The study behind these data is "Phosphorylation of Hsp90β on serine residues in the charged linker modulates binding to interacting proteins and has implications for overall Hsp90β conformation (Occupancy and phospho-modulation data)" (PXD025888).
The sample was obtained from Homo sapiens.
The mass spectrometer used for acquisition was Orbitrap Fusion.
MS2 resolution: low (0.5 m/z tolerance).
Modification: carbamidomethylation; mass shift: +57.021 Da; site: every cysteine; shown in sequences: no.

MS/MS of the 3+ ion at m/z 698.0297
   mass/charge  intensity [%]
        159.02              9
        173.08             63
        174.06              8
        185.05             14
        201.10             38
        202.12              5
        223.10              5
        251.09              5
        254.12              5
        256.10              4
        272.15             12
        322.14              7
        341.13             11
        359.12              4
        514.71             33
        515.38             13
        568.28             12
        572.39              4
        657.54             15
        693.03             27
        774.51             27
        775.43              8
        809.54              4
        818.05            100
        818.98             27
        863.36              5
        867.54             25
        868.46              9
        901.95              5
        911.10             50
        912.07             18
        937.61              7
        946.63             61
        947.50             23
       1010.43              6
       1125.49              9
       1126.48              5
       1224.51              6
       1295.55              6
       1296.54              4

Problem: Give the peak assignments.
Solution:
185.05 → y1
568.28 → y5
514.71 → y8++
572.39 → y9++
657.54 → y11++
693.03 → y12++
774.51 → y13++
818.05 → y14++
867.54 → y15++
911.10 → y16++
946.63 → y17++
201.10 → b2
272.15 → b3
359.12 → b4
863.36 → y7-H2O
1010.43 → y8-H2O
1125.49 → y9-H2O
901.95 → y16-H2O++
937.61 → y17-H2O++
254.12 → b3-H2O
341.13 → b4-H2O
173.08 → a2
1126.48 → y9-H2O iso1

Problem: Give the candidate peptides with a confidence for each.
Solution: SLASVSYAAVDFFR[Label:13C(6)15N(4)]PSAQR[Label:13C(6)15N(4)] [almost certain, 99%]

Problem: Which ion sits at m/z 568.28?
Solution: m/z 568.28 is due to y5, that is, the last 5 residues (PSAQR), charge 1+.

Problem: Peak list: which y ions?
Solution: y1, y5, y8, y9, y11, y12, y13, y14, y15, y16 and y17.

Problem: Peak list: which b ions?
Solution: b2, b3 and b4.